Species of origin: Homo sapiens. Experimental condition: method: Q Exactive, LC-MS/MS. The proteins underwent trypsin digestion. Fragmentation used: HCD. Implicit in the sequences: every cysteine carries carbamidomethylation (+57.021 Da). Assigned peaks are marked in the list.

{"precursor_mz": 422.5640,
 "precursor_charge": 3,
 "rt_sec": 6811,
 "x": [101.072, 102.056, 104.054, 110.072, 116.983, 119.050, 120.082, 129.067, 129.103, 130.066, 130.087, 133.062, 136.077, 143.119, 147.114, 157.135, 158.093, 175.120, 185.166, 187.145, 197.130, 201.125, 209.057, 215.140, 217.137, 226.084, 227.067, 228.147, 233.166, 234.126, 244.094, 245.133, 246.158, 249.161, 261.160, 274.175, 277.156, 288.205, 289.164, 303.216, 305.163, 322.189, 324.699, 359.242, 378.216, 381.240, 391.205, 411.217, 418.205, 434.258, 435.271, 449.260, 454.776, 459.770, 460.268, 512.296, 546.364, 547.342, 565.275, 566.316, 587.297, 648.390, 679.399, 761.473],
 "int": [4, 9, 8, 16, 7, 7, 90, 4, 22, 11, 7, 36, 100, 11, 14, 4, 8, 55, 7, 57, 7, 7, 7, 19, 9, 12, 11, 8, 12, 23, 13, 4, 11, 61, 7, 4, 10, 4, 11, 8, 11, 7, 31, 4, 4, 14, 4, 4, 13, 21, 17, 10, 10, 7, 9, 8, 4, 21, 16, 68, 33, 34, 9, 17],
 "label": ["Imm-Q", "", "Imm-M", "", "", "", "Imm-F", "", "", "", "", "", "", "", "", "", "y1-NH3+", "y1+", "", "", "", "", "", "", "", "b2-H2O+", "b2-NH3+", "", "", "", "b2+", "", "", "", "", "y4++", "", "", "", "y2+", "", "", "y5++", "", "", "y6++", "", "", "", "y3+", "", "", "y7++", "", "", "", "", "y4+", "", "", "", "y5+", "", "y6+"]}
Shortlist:
* DQNFLTLMKR, probability 99%
Molecular formula: C55H92N16O16S
Theoretical neutral mass: 1264.6598 Da
Matched intensity: 33%
Bonds covered: 8 of 9
Source protein: Cytochrome P450 2C8 (CYP2C8, P10632)
Taxon: Homo sapiens